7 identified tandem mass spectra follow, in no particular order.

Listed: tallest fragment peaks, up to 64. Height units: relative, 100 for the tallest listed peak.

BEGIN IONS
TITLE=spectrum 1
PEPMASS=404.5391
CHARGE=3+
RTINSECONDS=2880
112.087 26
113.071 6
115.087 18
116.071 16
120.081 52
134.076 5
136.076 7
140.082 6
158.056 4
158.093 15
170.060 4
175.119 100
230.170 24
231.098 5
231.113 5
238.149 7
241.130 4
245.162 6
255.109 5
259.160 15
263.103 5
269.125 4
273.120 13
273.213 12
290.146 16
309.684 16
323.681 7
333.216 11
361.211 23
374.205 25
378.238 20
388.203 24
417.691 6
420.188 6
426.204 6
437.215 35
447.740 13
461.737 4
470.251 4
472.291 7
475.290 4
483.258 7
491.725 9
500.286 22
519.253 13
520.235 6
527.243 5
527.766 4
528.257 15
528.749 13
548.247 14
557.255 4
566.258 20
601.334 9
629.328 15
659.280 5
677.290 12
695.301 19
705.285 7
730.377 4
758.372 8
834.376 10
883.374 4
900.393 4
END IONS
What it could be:
  [TMT6plex]-MREEFDR	secure
Assignments: 175.119 (y(1)), 290.146 (y(2)), 437.215 (y(3)), 566.258 (y(4)), 695.301 (y(5)), 426.204 (y(6) 2+), 361.211 (b(1)), 259.160 (b(2) 2+), 323.681 (b(3) 2+), 388.203 (b(4) 2+), 461.737 (b(5) 2+), 519.253 (b(6) 2+), 158.093 (y(1)-NH3), 273.120 (y(2)-NH3), 420.188 (y(3)-NH3), 548.247 (y(4)-H2O), 677.290 (y(5)-H2O), 834.376 (y(6)-NH3), 417.691 (y(6)-NH3 2+), 500.286 (b(2)-NH3), 629.328 (b(3)-NH3), 758.372 (b(4)-NH3), 333.216 (a(1)), 263.103 (int. FD), 112.087 (immonium R-NH3), 120.081 (immonium F), 230.170 (intact tag)

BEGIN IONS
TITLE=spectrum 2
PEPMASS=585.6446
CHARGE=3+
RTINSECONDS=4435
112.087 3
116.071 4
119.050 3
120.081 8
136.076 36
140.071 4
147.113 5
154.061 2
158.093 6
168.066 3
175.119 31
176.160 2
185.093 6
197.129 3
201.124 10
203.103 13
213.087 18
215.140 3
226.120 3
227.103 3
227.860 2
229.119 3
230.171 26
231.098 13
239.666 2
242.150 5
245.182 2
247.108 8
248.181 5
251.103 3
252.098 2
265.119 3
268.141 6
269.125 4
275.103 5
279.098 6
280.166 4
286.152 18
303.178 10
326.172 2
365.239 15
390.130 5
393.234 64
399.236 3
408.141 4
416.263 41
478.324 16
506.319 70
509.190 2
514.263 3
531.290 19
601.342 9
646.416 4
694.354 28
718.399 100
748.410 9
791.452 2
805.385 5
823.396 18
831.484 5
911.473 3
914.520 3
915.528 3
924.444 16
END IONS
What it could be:
  [TMT6plex]-YIPDITEYDIQR	secure
Assignments: 175.119 (y(1)), 303.178 (y(2)), 416.263 (y(3)), 531.290 (y(4)), 694.354 (y(5)), 823.396 (y(6)), 924.444 (y(7)), 393.234 (b(1)), 506.319 (b(2)), 718.399 (b(4)), 831.484 (b(5)), 158.093 (y(1)-NH3), 286.152 (y(2)-NH3), 399.236 (y(3)-NH3), 514.263 (y(4)-NH3), 805.385 (y(6)-H2O), 914.520 (b(6)-H2O), 365.239 (a(1)), 478.324 (a(2)), 185.093 (int. PD-CO), 197.129 (int. IT-H2O), 201.124 (int. DI-CO), 203.103 (int. TE-CO), 213.087 (int. PD), 215.140 (int. IT), 229.119 (int. DI), 231.098 (int. TE), 242.150 (int. IQ), 251.103 (int. YD-CO), 279.098 (int. YD), 326.172 (int. IPD), 390.130 (int. EYD-H2O), 408.141 (int. EYD), 509.190 (int. TEYD), 112.087 (immonium R-NH3), 136.076 (immonium Y), 230.171 (intact tag), 915.528 (b(6)-H2O 13C)

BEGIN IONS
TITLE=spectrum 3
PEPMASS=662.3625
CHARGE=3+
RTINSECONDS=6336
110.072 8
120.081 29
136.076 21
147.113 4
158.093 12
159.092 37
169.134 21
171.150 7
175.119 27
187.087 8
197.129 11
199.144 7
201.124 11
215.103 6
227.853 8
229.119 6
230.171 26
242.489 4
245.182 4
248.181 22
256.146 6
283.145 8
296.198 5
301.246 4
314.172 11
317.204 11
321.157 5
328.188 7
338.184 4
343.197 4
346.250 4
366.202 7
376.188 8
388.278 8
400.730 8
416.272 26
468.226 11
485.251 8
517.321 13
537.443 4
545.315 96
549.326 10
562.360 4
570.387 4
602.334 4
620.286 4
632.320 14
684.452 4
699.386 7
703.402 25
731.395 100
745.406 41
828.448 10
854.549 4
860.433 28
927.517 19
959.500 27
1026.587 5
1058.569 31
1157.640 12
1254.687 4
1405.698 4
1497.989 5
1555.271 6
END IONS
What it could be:
  [TMT6plex]-SVEWPVVVDLFFYR	secure
Assignments: 175.119 (y(1)), 338.184 (y(2)), 485.251 (y(3)), 632.320 (y(4)), 745.406 (y(5)), 860.433 (y(6)), 959.500 (y(7)), 1058.569 (y(8)), 1157.640 (y(9)), 1254.687 (y(10)), 317.204 (b(1)), 416.272 (b(2)), 545.315 (b(3)), 731.395 (b(4)), 828.448 (b(5)), 927.517 (b(6)), 1026.587 (b(7)), 158.093 (y(1)-NH3), 321.157 (y(2)-NH3), 468.226 (y(3)-NH3), 388.278 (a(2)), 517.321 (a(3)), 703.402 (a(4)), 169.134 (int. PV-CO), 171.150 (int. VV-CO), 197.129 (int. PV), 199.144 (int. VV), 201.124 (int. VE-CO), 215.103 (int. VD), 229.119 (int. VE), 296.198 (int. PVV), 314.172 (int. VVD), 328.188 (int. VDL), 376.188 (int. DLF), 120.081 (immonium F), 136.076 (immonium Y), 159.092 (immonium W), 230.171 (intact tag)

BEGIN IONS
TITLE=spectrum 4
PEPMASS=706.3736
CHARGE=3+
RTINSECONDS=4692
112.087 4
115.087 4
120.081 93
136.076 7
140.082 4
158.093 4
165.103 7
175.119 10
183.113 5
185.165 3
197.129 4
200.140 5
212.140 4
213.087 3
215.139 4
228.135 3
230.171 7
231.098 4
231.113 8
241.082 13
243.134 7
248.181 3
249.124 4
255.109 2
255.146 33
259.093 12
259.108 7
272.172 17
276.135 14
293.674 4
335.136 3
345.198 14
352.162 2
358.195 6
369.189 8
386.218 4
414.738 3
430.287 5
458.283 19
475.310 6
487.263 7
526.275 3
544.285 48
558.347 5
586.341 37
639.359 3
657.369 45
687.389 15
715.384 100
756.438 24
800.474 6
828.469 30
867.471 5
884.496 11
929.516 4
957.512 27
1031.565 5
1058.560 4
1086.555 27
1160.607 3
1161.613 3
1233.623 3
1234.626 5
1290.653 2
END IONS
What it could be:
  [TMT6plex]-DLQEIEEFQVLGTNPR	secure
Assignments: 175.119 (y(1)), 272.172 (y(2)), 386.218 (y(3)), 487.263 (y(4)), 544.285 (y(5)), 657.369 (y(6)), 756.438 (y(7)), 884.496 (y(8)), 1031.565 (y(9)), 1160.607 (y(10)), 345.198 (b(1)), 458.283 (b(2)), 586.341 (b(3)), 715.384 (b(4)), 828.469 (b(5)), 957.512 (b(6)), 1086.555 (b(7)), 1233.623 (b(8)), 158.093 (y(1)-NH3), 255.146 (y(2)-NH3), 369.189 (y(3)-NH3), 526.275 (y(5)-H2O), 639.359 (y(6)-H2O), 867.471 (y(8)-NH3), 430.287 (a(2)), 558.347 (a(3)), 687.389 (a(4)), 800.474 (a(5)), 929.516 (a(6)), 1058.560 (a(7)), 200.140 (int. QV-CO), 215.139 (int. EI-CO), 228.135 (int. QV), 231.098 (int. EE-CO), 241.082 (int. EE-H2O), 243.134 (int. EI), 259.093 (int. EE), 276.135 (int. FQ), 112.087 (immonium R-NH3), 120.081 (immonium F), 230.171 (intact tag), 1161.613 (y(10) 13C), 1234.626 (b(8) 13C)

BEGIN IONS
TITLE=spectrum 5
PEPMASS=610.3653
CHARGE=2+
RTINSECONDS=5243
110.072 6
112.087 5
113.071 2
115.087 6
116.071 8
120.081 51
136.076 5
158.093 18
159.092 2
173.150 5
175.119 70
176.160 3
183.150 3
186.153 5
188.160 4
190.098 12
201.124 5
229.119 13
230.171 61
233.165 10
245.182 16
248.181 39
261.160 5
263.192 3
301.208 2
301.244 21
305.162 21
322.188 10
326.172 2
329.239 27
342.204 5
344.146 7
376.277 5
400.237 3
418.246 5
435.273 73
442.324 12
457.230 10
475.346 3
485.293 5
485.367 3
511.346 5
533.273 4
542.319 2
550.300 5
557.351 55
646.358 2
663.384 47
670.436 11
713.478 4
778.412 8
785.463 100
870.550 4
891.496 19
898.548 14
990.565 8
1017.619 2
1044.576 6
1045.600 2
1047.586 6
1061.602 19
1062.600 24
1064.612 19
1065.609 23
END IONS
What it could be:
  [TMT6plex]-VLDLDLFR	secure
Assignments: 175.119 (y(1)), 322.188 (y(2)), 435.273 (y(3)), 550.300 (y(4)), 663.384 (y(5)), 778.412 (y(6)), 891.496 (y(7)), 329.239 (b(1)), 442.324 (b(2)), 557.351 (b(3)), 670.436 (b(4)), 785.463 (b(5)), 898.548 (b(6)), 158.093 (y(1)-NH3), 305.162 (y(2)-NH3), 418.246 (y(3)-NH3), 533.273 (y(4)-NH3), 646.358 (y(5)-NH3), 301.244 (a(1)), 870.550 (a(6)), 201.124 (int. LD-CO), 229.119 (int. LD), 233.165 (int. LF-CO), 261.160 (int. LF), 342.204 (int. LDL), 344.146 (int. DLD), 457.230 (int. LDLD), 112.087 (immonium R-NH3), 120.081 (immonium F), 230.171 (intact tag)

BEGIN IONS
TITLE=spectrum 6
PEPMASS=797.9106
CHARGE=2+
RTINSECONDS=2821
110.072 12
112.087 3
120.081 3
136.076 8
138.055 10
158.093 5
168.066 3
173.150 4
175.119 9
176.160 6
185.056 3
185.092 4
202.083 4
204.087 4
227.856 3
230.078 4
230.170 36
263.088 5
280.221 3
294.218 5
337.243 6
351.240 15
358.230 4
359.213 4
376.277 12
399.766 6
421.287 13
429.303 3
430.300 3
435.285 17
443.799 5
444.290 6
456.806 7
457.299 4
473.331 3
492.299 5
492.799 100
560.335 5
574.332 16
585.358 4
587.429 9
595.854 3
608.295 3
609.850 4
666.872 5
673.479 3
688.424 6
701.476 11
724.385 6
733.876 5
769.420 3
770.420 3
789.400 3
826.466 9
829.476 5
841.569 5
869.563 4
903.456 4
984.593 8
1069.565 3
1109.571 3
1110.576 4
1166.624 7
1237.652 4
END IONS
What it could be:
  [TMT6plex]-K[TMT6plex]NPADYANDE	secure
Assignments: 263.088 (y(2)), 587.429 (b(1)), 701.476 (b(2)), 869.563 (b(4)), 984.593 (b(5)), 492.799 (b(5) 2+), 574.332 (b(6) 2+), 609.850 (b(7) 2+), 666.872 (b(8) 2+), 724.385 (b(9) 2+), 673.479 (a(2)), 841.569 (a(4)), 789.400 (parent-NH3 2+), 136.076 (immonium Y), 230.170 (intact tag)

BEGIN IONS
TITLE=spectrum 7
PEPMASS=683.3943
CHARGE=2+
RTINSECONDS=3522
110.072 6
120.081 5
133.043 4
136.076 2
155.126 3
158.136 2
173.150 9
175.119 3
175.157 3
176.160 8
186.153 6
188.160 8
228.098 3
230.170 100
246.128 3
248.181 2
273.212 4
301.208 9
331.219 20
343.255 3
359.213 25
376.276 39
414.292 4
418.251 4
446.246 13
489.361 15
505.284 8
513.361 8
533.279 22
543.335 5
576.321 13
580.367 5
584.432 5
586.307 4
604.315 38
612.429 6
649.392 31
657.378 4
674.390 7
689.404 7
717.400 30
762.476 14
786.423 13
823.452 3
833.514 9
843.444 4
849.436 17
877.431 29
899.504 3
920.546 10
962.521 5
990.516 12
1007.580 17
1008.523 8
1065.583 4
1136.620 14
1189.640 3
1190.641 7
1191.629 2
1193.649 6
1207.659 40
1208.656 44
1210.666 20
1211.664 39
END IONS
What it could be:
  [TMT6plex]-ESSALC[Carbamidomethyl]LK[TMT6plex]	secure
Assignments: 376.276 (y(1)), 489.361 (y(2)), 649.392 (y(3)), 762.476 (y(4)), 833.514 (y(5)), 920.546 (y(6)), 1007.580 (y(7)), 359.213 (b(1)), 446.246 (b(2)), 533.279 (b(3)), 604.315 (b(4)), 717.400 (b(5)), 877.431 (b(6)), 990.516 (b(7)), 586.307 (b(4)-H2O), 331.219 (a(1)), 418.251 (a(2)), 505.284 (a(3)), 576.321 (a(4)), 689.404 (a(5)), 849.436 (a(6)), 962.521 (a(7)), 674.390 (parent-H2O 2+), 133.043 (immonium C(cam)), 230.170 (intact tag)

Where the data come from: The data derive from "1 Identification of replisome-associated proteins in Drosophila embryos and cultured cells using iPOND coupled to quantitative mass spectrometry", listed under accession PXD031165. Species of origin: Drosophila melanogaster. Sample conditions: extract: iPOND streptavidin pull-down of EdU-labelled nascent chromatin; multiplexed conditions: EdU pulse and thymidine chase replicates. The proteins had been digested by trypsin. Spectra were acquired by HCD fragmentation.